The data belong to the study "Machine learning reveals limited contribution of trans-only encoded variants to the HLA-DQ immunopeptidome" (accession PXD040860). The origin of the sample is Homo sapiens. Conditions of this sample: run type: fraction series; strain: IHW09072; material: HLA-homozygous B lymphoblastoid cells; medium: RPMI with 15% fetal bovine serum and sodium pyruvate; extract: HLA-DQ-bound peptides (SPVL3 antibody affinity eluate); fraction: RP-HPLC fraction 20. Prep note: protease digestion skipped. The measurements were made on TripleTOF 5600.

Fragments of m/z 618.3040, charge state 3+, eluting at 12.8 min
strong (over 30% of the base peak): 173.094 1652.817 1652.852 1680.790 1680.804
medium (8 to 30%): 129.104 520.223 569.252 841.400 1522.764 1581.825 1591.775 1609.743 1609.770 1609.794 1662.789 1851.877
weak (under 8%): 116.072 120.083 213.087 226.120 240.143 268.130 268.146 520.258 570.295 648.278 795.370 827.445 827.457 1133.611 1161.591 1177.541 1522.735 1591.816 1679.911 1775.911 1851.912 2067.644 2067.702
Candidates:
  (pyro)-QRHDGAFLIRESESAPG (good, 90%)
Modified residues: cyclisation to pyroglutamate on the N-terminus | Precursor mass error: +2.0 ppm | Explained intensity: 57% | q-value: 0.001 | Source protein: Growth factor receptor-bound protein 2 (GRB2, P62993) | Residues: 77-93 | Protein's organism: Homo sapiens | Order not shown by the fragments: Q1-R2, H3-D4, G5-A6, L8-E13, P16-G17
What each peak is: b15 at 1680.804; y2 at 173.094; a15 at 1652.817; b14-H2O at 1591.775; b4 at 520.223; b14 at 1609.770; b15-H2O at 1662.789; b2 at 268.146; b7 at 795.370; b13 at 1522.735; y3-H2O at 226.120; a2 at 240.143; imm(F) at 120.083; b6 at 648.278